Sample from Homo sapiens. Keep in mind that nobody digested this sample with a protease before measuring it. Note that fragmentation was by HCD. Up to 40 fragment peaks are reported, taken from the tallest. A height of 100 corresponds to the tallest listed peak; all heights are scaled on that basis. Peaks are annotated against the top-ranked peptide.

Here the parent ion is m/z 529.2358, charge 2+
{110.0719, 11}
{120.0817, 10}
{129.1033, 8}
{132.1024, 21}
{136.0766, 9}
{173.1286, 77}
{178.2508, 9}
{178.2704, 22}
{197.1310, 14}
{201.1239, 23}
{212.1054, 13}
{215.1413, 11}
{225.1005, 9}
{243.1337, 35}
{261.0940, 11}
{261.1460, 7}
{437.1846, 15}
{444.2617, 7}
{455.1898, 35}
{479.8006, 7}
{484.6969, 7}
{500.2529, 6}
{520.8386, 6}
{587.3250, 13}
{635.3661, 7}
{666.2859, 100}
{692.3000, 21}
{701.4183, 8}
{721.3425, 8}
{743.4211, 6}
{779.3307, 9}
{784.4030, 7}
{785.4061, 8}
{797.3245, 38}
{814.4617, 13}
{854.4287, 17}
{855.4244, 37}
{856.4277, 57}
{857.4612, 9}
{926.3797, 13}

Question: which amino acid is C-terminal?
It is leucine or isoleucine (L/I).

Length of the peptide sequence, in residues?
It contains 9 residues.

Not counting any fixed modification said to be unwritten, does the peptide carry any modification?
No, there is none to report.

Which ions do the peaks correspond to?
- 132.10: y1 +L
- 261.15: y2 +E
- 225.10: b2 +HS
- 455.19: b4 +ET
- 666.29: b6 +PN
- 797.32: b7 +M
- 926.38: b8 +E
- 243.13: y2-H2O
- 437.18: b4-H2O
- 110.07: immonium H

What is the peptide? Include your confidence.
HSETPNMEL
Chance of being right: 99%
Alternatives: -

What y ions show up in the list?
y1 and y2.

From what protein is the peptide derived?
S100P-binding protein (S100PBP, Q96BU1), residues 244 to 252.

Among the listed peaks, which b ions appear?
b2, b4, b6, b7 and b8.

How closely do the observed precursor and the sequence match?
Taking 529.2346 as the calculated m/z, the error equals +2.3 ppm.